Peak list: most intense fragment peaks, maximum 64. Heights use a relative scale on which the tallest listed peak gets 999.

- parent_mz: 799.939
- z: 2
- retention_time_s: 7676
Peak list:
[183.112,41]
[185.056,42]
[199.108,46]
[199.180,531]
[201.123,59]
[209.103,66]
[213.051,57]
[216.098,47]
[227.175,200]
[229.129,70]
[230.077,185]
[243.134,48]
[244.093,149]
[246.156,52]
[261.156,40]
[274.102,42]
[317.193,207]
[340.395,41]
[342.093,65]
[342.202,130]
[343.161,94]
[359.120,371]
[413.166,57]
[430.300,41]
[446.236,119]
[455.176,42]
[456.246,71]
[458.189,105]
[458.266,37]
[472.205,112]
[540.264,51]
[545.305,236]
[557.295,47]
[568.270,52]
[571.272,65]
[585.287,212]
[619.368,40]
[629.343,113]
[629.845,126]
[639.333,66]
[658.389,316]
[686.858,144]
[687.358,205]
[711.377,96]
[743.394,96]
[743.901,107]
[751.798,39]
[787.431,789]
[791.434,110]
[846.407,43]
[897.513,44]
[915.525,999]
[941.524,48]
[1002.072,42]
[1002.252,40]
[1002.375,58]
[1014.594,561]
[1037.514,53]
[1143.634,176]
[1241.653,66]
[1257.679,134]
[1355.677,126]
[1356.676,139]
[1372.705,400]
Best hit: LIDNEVKEIVEAAR
Assignment confidence: 0.99
Elemental formula: C69H119N19O24 | Calculated mass: 1597.8675 Da | Explained intensity: 84% | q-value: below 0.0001 | Protein: ATP-dependent zinc metalloprotease FtsH (ftsH-1, Q8KG41) | Position in protein: 587-600 | Species: Chlorobaculum tepidum | Residues the ladder does not order: A13-R14
Labelled peaks: {"a2": 199.180, "NE-CO internal": 216.098, "b2": 227.175, "y2-NH3": 229.129, "DN internal": 230.077, "EI internal": 243.134, "NE internal": 244.093, "y2": 246.156, "y3": 317.193, "b3": 342.202, "IDN internal": 343.161, "DNE internal": 359.120, "y4": 446.236, "b4": 456.246, "DNEV internal": 458.189, "y8²⁺": 458.266, "IDNE internal": 472.205, "y5": 545.305, "a5": 557.295, "b5": 585.287, "y11²⁺": 629.343, "y11²⁺+i": 629.845, "y6": 658.389, "y12²⁺": 686.858, "y12²⁺+i": 687.358, "y13²⁺": 743.394, "y13²⁺+i": 743.901, "y7": 787.431, "precursor-NH3²⁺": 791.434, "y8-H2O": 897.513, "y8": 915.525, "y9": 1014.594, "y10": 1143.634, "y11": 1257.679, "y12-NH3": 1355.677, "y12-NH3+i": 1356.676, "y12": 1372.705}

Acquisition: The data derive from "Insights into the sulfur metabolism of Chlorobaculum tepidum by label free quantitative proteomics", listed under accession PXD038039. The sample derives from Chlorobaculum tepidum TLS. The sample: material: whole cell lysate; time: 20 hours post incubation. The digesting enzyme was trypsin. Precursors were fragmented using HCD.